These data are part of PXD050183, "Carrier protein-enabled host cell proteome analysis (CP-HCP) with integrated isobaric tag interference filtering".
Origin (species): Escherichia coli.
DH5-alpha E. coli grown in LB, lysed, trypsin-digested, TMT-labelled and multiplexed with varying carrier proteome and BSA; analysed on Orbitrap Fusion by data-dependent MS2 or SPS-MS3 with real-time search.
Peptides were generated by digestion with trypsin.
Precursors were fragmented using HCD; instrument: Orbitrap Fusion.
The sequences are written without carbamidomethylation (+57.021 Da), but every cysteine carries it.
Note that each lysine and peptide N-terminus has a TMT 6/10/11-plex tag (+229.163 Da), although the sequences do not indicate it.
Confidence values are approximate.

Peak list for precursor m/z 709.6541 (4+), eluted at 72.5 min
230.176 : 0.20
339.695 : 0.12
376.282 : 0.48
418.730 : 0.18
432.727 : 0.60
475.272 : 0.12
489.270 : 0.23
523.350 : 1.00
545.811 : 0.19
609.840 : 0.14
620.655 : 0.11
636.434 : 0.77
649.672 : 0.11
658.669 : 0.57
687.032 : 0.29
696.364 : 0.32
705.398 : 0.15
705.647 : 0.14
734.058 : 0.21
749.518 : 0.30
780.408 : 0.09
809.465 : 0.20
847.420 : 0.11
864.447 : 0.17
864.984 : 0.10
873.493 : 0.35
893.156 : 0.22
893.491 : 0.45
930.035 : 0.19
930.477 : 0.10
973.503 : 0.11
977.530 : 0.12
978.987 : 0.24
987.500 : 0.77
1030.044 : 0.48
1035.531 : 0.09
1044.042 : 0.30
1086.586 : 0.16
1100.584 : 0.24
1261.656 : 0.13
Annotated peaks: 376.282: y1 +K | 523.350: y2 +F | 636.434: y3 +L | 749.518: y4 +L | 809.465: y12²⁺ | 873.493: y13²⁺ +Q | 930.035: y14²⁺ +I | 339.695: b3²⁺ +RYE | 864.447: b5 +GE | 432.727: b5²⁺ | 977.530: b6 +I | 489.270: b6²⁺ | 545.811: b7²⁺ +I | 609.840: b8²⁺ +Q | 930.477: b14²⁺ | 620.655: b14³⁺ | 987.500: b15²⁺ +N | 658.669: b15³⁺ | 1044.042: b16²⁺ +I | 696.364: b16³⁺ | 1100.584: b17²⁺ +L | 734.058: b17³⁺ | 864.984: y13-NH3²⁺ | 847.420: b5-NH3 | 780.408: b11-NH3²⁺ | 978.987: b15-NH3²⁺ | 1035.531: b16-NH3²⁺ | 705.398: precursor-NH3⁴⁺ | 705.647: precursor-NH3⁴⁺ iso1
First choice: RYEGEIIQSDRPGENILLFK
Conf.: 99%
Other candidates: none
PTMs: only the fixed ones
Formula: C122[13C]8H209N31[15N]2O37
Theoretical neutral mass: 2834.5696 Da
Precursor error: +6.2 ppm
Matched intensity: 77%
Backbone bonds with an ion: 11 of 19
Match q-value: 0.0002
From protein: Lactaldehyde dehydrogenase (aldA, P25553)
Residues: 121-140
Taxon: Escherichia coli
Observed mass: 2834.587 Da